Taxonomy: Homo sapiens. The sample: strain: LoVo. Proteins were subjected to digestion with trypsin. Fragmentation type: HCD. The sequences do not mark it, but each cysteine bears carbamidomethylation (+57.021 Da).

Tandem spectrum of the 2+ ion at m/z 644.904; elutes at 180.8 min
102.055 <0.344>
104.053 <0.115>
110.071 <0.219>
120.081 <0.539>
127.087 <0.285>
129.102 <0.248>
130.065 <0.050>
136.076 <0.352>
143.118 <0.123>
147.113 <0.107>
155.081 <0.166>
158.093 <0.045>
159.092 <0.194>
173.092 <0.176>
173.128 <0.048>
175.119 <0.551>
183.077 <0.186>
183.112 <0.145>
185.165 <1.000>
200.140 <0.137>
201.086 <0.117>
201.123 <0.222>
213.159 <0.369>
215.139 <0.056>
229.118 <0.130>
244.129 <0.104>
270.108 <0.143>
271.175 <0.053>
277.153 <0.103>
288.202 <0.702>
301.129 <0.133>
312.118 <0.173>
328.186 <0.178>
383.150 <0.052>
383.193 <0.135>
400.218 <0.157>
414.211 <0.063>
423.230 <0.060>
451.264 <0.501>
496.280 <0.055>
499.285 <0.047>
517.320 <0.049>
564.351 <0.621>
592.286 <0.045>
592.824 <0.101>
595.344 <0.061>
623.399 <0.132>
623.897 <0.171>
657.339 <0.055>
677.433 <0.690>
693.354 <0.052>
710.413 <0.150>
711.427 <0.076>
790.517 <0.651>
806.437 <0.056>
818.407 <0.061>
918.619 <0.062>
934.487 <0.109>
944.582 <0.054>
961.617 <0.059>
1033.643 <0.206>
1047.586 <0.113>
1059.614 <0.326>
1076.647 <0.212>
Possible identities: {"(+43.01)-VLDKLLLYLR": "75%", "VLDK(+43.01)LLLYLR": "20%"}
Protein match: Serrate RNA effector molecule homolog (SRRT, Q9BXP5)
Protein positions: 608-617
Organism: Homo sapiens
Observed mass: 1287.793 Da
Explained peaks, taking the likeliest candidate: Imm-Y (136.076), y1-NH3 (158.093), y1 (175.119), y2-NH3 (271.175), y2 (288.202), y3 (451.264), b4 (499.285), y8 2+ (517.320), y4 (564.351), b5-NH3 (595.344), y5 (677.433), y6 (790.517), y7 (918.619), y8 (1033.643)